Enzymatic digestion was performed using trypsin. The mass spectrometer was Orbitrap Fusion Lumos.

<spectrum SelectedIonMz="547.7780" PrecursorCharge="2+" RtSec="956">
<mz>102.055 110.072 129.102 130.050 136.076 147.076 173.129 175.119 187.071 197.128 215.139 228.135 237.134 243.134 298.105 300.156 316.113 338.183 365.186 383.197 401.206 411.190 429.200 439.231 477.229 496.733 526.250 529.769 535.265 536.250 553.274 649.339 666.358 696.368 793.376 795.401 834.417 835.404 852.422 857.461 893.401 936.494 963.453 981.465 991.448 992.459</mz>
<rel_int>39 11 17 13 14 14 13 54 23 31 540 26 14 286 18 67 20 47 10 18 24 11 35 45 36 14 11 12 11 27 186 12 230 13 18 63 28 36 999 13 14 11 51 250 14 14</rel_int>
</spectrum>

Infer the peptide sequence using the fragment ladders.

The neutral mass of the precursor (m/z 547.7780, 2+) is 1093.541 Da.

The y series goes from the C-terminus, and its starting value is water plus a proton (19.018):
y1 175.119: +156.101 = R
y2 338.183: +163.064 = Y
y3 439.231: +101.048 = T
y4 553.274: +114.043 = N
y5 666.358: +113.084 = L/I
y6 795.401: +129.043 = E
y7 852.422: +57.021 = G
y8 981.465: +129.043 = E
Whole peptide (MH+) minus the last y ion: 113.08 = L/I

b ions, from the N-terminus, starting at a proton (1.007):
b2 243.134: +242.127 = a gap, perhaps E + L/I, or K + N
b3 300.156: +57.022 = G
b4 429.200: +129.044 = E

The matched peptide reads LEGEINTYR and has a calculated mass of 1093.540 Da. Caveat: nothing in these steps tells L from I.

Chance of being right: 99%
Peaks accounted for: y1 = 175.119, y2 = 338.183, y3 = 439.231, y4 = 553.274, y5 = 666.358, y6 = 795.401, y7 = 852.422, y8 = 981.465, b2 = 243.134, b3 = 300.156, b4 = 429.200, y4-H2O = 535.265, y4-NH3 = 536.250, y7-H2O = 834.417, y7-NH3 = 835.404, y8-H2O = 963.453, b4-H2O = 411.190, a2 = 215.139, a4 = 401.206, EG internal = 187.071, IN internal = 228.135, EGE-H2O internal = 298.105, EGE internal = 316.113, imm E = 102.055, imm Y = 136.076